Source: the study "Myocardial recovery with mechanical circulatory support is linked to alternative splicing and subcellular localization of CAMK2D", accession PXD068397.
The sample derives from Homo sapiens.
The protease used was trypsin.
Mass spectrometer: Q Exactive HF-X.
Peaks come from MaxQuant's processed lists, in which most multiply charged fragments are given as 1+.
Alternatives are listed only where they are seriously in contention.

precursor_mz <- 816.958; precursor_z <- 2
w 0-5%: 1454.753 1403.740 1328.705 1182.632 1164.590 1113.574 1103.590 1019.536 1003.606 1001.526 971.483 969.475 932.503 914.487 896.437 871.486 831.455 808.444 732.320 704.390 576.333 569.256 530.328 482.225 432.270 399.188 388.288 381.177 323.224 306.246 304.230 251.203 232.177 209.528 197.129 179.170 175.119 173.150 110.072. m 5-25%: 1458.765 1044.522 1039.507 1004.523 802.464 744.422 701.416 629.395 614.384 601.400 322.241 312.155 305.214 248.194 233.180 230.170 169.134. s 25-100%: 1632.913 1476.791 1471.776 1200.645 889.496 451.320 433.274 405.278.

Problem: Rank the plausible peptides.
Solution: [+304.2071]-QPVDSTSYK[+304.2071] (very high)

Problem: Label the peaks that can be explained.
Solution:
433.274 → b1
1200.645 → y8
405.278 → a1
1632.913 → precursor
451.320 → y1
889.496 → y5
744.422 → b4
305.214 → whole tag
701.416 → y3
614.384 → y2
1004.523 → y6
629.395 → b3
802.464 → y4
312.155 → int PVD
601.400 → a3
169.134 → int PV-CO
831.455 → b5
932.503 → b6
530.328 → b2
1019.536 → b7
1182.632 → y8-H2O
1164.590 → b8-H2O
1001.526 → b7-H2O
871.486 → y5-H2O
1103.590 → y7
197.129 → int PV
808.444 → precursor-NH3++
399.188 → int PVDS
914.487 → b6-H2O

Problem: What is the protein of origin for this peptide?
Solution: Receptor-type tyrosine-protein phosphatase mu (PTPRM, P28827), residues 331 to 339.